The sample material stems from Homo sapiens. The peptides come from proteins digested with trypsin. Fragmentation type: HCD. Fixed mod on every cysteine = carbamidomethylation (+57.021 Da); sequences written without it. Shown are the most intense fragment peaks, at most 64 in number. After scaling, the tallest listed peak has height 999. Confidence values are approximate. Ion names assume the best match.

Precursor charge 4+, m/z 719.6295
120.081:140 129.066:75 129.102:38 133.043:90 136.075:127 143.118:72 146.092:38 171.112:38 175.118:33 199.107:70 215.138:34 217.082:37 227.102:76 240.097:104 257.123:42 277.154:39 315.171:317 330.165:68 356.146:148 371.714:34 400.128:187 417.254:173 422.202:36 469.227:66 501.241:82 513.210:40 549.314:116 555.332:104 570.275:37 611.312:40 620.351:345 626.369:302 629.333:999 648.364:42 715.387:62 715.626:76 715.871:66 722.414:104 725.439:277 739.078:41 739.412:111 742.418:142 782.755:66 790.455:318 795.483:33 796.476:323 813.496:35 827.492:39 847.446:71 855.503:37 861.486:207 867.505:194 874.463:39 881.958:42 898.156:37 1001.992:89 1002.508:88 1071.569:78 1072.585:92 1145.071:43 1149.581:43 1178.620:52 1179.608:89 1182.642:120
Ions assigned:
| m/z | ion |
|---|---|
| 120.081 | imm F |
| 129.102 | y1-H2O |
| 133.043 | imm C(cam) |
| 240.097 | b2-NH3 |
| 257.123 | b2 |
| 315.171 | y5++ |
| 330.165 | internal LDT |
| 371.714 | y6++ |
| 400.128 | b3-NH3 |
| 417.254 | y3 |
| 513.210 | b4-NH3 |
| 629.333 | y5 |
| 739.078 | y19+++ |
| 742.418 | y6 |
| 782.755 | y20+++ |
| 855.503 | y7 |
| 1001.992 | b17-H2O++ |
| 1071.569 | y9 |
| 1072.585 | y18++ |
Match: QQCLMALDTFKELLITDLLPDNRK [90%]
Chemical formula: C126H211N33O39S2; Calculated mass: 2874.4983 Da; Precursor mass error: -3.3 ppm; Explained intensity: 39%; From protein: CCAAT/enhancer-binding protein zeta (CEBPZ, Q03701); Residues: 280-303; Observed mass: 2874.489 Da